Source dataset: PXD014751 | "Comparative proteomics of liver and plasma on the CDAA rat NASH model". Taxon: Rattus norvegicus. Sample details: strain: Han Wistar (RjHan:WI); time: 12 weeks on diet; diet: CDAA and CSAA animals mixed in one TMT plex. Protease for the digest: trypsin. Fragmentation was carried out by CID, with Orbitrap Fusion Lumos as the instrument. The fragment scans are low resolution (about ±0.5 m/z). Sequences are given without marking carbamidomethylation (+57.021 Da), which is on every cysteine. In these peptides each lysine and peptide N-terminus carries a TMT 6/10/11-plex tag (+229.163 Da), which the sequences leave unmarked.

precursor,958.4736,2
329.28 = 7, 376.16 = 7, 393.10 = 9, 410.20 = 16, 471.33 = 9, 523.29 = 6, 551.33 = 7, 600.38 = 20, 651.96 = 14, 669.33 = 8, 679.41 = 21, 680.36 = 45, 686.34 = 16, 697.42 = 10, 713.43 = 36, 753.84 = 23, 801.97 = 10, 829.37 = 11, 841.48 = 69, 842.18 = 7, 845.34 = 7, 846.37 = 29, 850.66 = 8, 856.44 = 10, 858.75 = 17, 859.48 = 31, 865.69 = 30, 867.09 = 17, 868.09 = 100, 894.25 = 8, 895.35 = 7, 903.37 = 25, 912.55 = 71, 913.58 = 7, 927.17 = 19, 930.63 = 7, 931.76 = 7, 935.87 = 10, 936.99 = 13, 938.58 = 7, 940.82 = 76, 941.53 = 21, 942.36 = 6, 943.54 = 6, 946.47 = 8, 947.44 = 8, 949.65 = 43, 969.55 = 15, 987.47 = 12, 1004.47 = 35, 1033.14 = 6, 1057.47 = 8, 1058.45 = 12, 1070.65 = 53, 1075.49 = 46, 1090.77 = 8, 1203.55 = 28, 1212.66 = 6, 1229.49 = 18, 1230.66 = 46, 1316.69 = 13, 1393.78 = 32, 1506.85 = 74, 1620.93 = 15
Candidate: VAAELQAGTCYINNY 99%
PTMs: only the fixed ones | Formula: C81[13C]4H131N20[15N]O27S | Mass error: -1.2 ppm | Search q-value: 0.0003 | From protein: 4-trimethylaminobutyraldehyde dehydrogenase (Aldh9a1, Q9JLJ3) | Residues: 434-448 | Observed mass: 1914.933 Da | Termini: one end was not made by the enzyme | Order not fixed by the main ion series: N14-Y15
Peak assignments: 329.28 = b1, 393.10 = y3-17, 410.20 = y3, 471.33 = b3, 523.29 = y4, 600.38 = b4, 669.33 = y5-17, 686.34 = y5, 713.43 = b5, 829.37 = y6-17, 841.48 = b6, 846.37 = y6, 912.55 = b7, 913.58 = b7 isotope, 949.65 = precursor-18^2+, 969.55 = b8, 987.47 = y8-17, 1004.47 = y8, 1057.47 = y9-18, 1058.45 = y9-17, 1070.65 = b9, 1075.49 = y9, 1203.55 = y10, 1212.66 = b10-18, 1230.66 = b10, 1316.69 = y11, 1393.78 = b11, 1506.85 = b12, 1620.93 = b13